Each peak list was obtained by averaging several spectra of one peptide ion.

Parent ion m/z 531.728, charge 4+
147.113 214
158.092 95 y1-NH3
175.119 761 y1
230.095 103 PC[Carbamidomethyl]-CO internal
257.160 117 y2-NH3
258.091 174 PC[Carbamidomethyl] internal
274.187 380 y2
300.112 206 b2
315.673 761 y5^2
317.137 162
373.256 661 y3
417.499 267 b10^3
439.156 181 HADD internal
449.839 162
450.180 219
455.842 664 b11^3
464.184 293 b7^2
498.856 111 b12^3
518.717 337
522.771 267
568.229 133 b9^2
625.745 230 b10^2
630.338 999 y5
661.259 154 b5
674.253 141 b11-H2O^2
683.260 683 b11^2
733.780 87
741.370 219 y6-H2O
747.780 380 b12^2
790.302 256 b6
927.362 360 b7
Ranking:
  C[Pyro-carbamidomethyl]RHSHEHHADDEPC[Carbamidomethyl]VVR, probability 99%
Calculated mass: 2122.8810 Da | Intensity explained: 85% | Bonds covered: 11 of 16 | Protein match: Glutamate--tRNA ligase (gltX, P04805) | Organism: Escherichia coli | Order taken from the database: C1-R2, H3-H5, H8-A9, P13-C14

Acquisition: The sample material stems from Escherichia coli. The data were collected using HCD fragmentation.